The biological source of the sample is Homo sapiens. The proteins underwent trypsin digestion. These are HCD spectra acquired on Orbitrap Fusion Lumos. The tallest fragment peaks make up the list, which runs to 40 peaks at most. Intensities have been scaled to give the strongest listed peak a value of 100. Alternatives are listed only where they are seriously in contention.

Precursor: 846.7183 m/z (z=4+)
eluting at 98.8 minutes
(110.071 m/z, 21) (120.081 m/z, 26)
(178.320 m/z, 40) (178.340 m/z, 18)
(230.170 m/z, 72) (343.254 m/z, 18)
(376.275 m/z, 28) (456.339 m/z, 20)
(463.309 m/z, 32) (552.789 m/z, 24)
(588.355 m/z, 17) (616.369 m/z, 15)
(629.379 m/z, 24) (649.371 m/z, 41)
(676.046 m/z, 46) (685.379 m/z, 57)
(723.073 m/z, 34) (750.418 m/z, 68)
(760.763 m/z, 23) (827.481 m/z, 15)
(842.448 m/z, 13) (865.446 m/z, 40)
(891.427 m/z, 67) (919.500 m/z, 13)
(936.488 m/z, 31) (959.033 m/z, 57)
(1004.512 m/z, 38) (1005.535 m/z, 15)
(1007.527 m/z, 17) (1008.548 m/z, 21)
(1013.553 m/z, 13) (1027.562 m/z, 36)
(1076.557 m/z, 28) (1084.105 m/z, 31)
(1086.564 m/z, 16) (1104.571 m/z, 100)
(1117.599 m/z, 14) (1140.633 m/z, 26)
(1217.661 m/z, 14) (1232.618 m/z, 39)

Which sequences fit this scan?
(+229.16)-LIC(+57.02)C(+57.02)DILDVLDK(+229.16)HLIPAAN(+0.98)TGESK(+229.16) [firm]

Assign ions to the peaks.
376.275 (y1+), 463.309 (y2+), 649.371 (y4+), 750.418 (y5+), 865.446 (y6+), 936.488 (y7+), 1007.527 (y8+), 1104.571 (y9+), 552.789 (y9++), 1217.661 (y10+), 343.254 (b1+), 456.339 (b2+), 616.369 (b3+), 891.427 (b5+), 1004.512 (b6+), 1117.599 (b7+), 1232.618 (b8+), 959.033 (b12++), 1027.562 (b13++), 685.379 (b13+++), 1084.105 (b14++), 723.073 (b14+++), 760.763 (b15+++), 1086.564 (y9-H2O+), 110.071 (H immonium), 230.170 (intact tag)